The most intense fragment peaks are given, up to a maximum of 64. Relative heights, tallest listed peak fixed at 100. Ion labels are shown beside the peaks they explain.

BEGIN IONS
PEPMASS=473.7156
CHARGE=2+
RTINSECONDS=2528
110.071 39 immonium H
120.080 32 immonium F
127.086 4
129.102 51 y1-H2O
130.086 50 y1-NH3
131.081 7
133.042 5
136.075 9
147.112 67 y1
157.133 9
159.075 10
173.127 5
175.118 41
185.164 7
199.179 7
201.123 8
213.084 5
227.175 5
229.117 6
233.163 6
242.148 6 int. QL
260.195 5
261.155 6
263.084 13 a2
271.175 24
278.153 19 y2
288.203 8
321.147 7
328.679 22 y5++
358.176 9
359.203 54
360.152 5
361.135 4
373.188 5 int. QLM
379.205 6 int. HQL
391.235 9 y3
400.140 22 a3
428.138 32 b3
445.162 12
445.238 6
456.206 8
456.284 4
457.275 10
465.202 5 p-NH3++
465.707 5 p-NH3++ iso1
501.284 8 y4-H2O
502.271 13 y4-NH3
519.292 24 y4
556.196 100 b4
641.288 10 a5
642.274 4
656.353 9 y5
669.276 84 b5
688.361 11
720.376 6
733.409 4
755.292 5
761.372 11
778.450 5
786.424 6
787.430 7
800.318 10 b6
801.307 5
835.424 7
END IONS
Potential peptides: {"C(+39.99)FHQLMK": "75%", "anything else": "25%"}

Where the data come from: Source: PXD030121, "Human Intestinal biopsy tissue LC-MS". Organism: Homo sapiens. Proteomic analysis of colon biopsy tissue from ulcerative colitis patients, comparing responders and non-responders to infliximab, and severe versus mild disease without infliximab history. The aim is to identify candidate drug targets and predictors of non-response to infliximab. Recorded for this sample: material: colon biopsy tissue; clinical group: severe ulcerative colitis; treatment: none (no infliximab history). Cleavage enzyme: trypsin. For these measurements the instrument was Orbitrap Exploris 480 and fragmentation was done by HCD.